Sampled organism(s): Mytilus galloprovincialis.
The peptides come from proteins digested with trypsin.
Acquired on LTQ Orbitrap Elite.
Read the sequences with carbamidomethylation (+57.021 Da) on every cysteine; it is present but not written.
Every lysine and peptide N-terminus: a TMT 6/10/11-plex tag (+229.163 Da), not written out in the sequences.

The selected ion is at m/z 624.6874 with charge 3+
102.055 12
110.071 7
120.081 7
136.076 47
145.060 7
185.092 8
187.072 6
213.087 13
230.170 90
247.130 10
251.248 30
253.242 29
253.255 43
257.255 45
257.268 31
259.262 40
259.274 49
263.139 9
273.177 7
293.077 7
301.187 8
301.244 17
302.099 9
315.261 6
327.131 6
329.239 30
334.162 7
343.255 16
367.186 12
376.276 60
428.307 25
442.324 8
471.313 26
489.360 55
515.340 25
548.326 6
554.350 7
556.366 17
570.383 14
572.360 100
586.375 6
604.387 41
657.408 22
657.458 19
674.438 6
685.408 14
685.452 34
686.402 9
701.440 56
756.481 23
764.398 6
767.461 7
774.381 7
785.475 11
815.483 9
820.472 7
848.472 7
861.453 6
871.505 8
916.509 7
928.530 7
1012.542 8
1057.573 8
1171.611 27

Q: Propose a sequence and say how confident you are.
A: {"VVSGIAN[+0.9840]GENPDLK": "high, 99%"}

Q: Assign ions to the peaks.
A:
102.055: immonium E
145.060: internal-SG
185.092: internal-PD-CO
187.072: internal-AN[+0.9840]
213.087: internal-PD
230.170: whole tag
301.244: a1
302.099: internal-N[+0.9840]GE
327.131: internal-NPD
329.239: b1
376.276: y1
428.307: b2
489.360: y2
515.340: b3
554.350: b4-H2O
572.360: b4
586.375: y3-H2O
604.387: y3
701.440: y4
756.481: b6
815.483: y5
871.505: b7
928.530: b8
1057.573: b9
1171.611: b10

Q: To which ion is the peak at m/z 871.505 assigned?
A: The ion observed at m/z 871.505 is b7. It represents the first 7 residues (VVSGIAN), charge 1+.

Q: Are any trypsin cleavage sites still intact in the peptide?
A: None present.

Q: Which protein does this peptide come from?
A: Neural cell adhesion molecule (MGAL_10B029499, A0A8B6EE91), residues 46 to 59.

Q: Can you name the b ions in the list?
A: b1, b2, b3, b4, b6, b7, b8, b9 and b10.